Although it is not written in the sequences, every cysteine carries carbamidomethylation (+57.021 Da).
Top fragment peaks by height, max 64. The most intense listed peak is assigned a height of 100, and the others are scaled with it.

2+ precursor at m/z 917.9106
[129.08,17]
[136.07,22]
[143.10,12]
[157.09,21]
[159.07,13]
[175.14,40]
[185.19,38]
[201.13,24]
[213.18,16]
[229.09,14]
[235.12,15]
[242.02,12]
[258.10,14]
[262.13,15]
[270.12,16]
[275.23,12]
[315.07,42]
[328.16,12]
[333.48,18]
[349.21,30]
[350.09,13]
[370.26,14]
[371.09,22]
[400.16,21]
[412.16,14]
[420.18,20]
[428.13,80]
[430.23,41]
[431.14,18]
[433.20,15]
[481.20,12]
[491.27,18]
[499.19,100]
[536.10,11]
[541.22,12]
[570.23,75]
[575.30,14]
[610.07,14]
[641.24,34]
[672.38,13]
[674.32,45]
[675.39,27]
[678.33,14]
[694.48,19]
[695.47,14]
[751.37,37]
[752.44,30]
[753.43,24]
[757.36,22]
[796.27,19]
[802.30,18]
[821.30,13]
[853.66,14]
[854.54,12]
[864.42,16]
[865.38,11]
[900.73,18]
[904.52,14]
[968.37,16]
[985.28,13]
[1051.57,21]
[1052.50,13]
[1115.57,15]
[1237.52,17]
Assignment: LASDM(ox)GEFFM(ox)PFPGTR (prob. 99%)
PTMs: oxidation on M5 and oxidation on M10 | Chemical formula: C82H119N19O25S2 | Theoretical neutral mass: 1833.8066 Da | Cleavages seen: 7 of 15 | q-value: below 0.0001 | From protein: Alanine and proline-rich secreted protein Apa (MSMEG_3618, A0QYD3) | Protein's organism: Mycolicibacterium smegmatis | Observed mass: 1833.807 Da
Interpreted peaks:
[129.08,17] = ?
[136.07,22] = ?
[143.10,12] = ?
[157.09,21] = a2 or y1-H2O
[159.07,13] = ?
[175.14,40] = y1
[185.19,38] = b2
[201.13,24] = ?
[213.18,16] = ?
[229.09,14] = ?
[235.12,15] = ?
[242.02,12] = ?
[258.10,14] = y2-H2O
[262.13,15] = ?
[270.12,16] = ?
[275.23,12] = ?
[315.07,42] = ?
[328.16,12] = ?
[333.48,18] = ?
[349.21,30] = ?
[350.09,13] = ?
[370.26,14] = ?
[371.09,22] = ?
[400.16,21] = ?
[412.16,14] = y4-H2O
[420.18,20] = ?
[428.13,80] = ?
[430.23,41] = y4
[431.14,18] = ?
[433.20,15] = ?
[481.20,12] = ?
[491.27,18] = ?
[499.19,100] = ?
[536.10,11] = ?
[541.22,12] = ?
[570.23,75] = ?
[575.30,14] = ?
[610.07,14] = ?
[641.24,34] = ?
[672.38,13] = ?
[674.32,45] = y6
[675.39,27] = ?
[678.33,14] = ?
[694.48,19] = ?
[695.47,14] = ?
[751.37,37] = ?
[752.44,30] = ?
[753.43,24] = ?
[757.36,22] = ?
[796.27,19] = ?
[802.30,18] = ?
[821.30,13] = y7
[853.66,14] = ?
[854.54,12] = ?
[864.42,16] = ?
[865.38,11] = ?
[900.73,18] = ?
[904.52,14] = ?
[968.37,16] = y8
[985.28,13] = ?
[1051.57,21] = ?
[1052.50,13] = ?
[1115.57,15] = y9
[1237.52,17] = ?

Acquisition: The sample material stems from Mycolicibacterium smegmatis. Whole-cell proteomics of Mycobacterium smegmatis wild type and a nagA deletion mutant grown in 7H9 medium to mid-exponential phase. The study asks how loss of the GlcNAc-6-P deacetylase NagA changes cell wall related protein abundance. The sample: material: whole cells; medium: Middlebrook 7H9; time: mid-exponential phase (OD600 0.8); genotype: nagA deletion mutant. Proteolysis: trypsin. The peptides were measured on Orbitrap Fusion. Low-resolution MS/MS; allow 0.5 m/z on fragment masses.